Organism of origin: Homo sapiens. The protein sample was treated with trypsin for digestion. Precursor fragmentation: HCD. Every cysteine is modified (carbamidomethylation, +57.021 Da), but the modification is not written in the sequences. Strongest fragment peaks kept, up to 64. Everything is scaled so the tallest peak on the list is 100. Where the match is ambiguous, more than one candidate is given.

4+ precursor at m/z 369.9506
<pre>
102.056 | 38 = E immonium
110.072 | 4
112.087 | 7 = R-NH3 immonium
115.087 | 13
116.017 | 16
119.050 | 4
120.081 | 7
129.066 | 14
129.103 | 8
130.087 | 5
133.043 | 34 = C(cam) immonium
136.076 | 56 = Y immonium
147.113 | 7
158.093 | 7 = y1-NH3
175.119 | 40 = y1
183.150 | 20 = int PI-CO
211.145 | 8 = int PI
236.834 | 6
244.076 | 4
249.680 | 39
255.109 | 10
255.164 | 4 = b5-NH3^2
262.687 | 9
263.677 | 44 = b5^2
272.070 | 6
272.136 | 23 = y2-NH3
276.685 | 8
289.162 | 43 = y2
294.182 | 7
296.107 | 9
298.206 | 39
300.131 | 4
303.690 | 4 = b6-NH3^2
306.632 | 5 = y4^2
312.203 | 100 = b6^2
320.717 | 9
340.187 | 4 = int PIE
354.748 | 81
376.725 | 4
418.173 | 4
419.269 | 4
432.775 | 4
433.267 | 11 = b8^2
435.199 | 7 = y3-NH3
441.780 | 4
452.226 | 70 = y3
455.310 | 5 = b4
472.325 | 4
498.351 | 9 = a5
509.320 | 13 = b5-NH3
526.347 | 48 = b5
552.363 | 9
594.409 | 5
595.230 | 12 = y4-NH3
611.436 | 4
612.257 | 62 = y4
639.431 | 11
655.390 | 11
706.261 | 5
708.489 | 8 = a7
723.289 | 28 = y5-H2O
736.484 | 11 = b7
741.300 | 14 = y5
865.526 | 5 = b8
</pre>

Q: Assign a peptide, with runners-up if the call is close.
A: {"KRGLAPIECYNR": "99%"}